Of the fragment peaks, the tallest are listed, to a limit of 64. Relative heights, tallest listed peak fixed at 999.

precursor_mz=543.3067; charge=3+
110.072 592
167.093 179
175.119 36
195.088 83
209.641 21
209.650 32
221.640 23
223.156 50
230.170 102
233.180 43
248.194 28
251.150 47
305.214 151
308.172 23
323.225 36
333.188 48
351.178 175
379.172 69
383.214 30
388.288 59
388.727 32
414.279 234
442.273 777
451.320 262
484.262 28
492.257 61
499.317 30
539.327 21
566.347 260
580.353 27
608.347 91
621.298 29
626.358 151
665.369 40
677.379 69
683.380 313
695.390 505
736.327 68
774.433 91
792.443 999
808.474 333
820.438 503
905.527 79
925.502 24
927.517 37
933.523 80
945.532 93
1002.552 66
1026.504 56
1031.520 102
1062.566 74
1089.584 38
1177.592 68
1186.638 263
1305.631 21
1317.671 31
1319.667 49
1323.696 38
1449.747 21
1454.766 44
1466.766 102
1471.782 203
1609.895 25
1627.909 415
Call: (+304.21)-HPSGHLEDK(+304.21), 0.99
Modifications: a TMTpro tag on the N-terminus and a TMTpro tag on K9
Monoisotopic mass: 1626.8975 Da
Mass error: +0.5 ppm
Explained intensity: 82%
Bond coverage: 8 of 8
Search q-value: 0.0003
Taxon: Python bivittatus
Measured neutral mass: 1626.898 Da
Stretches of unproven order: none
What each peak is: 451.320 (y1) | 566.347 (y2) | 695.390 (y3) | 808.474 (y4) | 945.532 (y5) | 1002.552 (y6) | 1089.584 (y7) | 1186.638 (y8) | 442.273 (b1) | 221.640 (b1²⁺) | 539.327 (b2) | 626.358 (b3) | 683.380 (b4) | 820.438 (b5) | 933.523 (b6) | 1062.566 (b7) | 1177.592 (b8) | 677.379 (y3-H2O) | 927.517 (y5-H2O) | 608.347 (b3-H2O) | 665.369 (b4-H2O) | 333.188 (b4-H2O²⁺) | 414.279 (a1) | 792.443 (a5) | 905.527 (a6) | 1627.909 (p) | 167.093 (internal GH-CO) | 195.088 (internal GH) | 223.156 (internal HL-CO) | 251.150 (internal HL) | 308.172 (internal GHL) | 379.172 (internal PSGH) | 492.257 (internal PSGHL) | 621.298 (internal PSGHLE) | 110.072 (imm. H) | 305.214 (tag ion)

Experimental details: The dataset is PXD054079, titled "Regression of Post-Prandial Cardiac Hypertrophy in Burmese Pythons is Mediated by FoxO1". The specimen is from Python bivittatus. Sample details: material: heart ventricle tissue; mixed: pooled feeding timepoints (TMT multiplex). The proteins underwent trypsin digestion. Instrument for these spectra: Q Exactive HF-X. Note that fragments of known charge are reported as if singly charged.